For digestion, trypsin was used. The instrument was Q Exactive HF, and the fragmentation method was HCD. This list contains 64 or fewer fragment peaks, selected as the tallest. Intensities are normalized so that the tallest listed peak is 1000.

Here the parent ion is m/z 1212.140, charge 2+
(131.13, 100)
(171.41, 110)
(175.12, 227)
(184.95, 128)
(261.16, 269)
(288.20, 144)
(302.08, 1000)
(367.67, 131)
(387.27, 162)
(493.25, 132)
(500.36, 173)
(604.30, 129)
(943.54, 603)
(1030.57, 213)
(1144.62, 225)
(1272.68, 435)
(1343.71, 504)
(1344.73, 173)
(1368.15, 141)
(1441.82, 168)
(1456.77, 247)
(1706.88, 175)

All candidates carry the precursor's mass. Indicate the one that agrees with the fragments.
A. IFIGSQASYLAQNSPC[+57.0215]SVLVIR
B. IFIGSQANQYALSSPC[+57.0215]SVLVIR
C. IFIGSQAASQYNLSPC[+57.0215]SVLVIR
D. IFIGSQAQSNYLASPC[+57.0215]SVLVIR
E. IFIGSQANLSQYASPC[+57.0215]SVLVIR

A. Tally of matched b and y ions: 12 for A, 8 for B, 8 for C, 8 for D and 8 for E.

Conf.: 99%
Fragment matches:
ion	m/z
y1	175.12
y2	288.20
y3	387.27
y4	500.36
y8	943.54
y9	1030.57
y10	1144.62
y11	1272.68
y12	1343.71
y13	1456.77
y15	1706.88
b2	261.16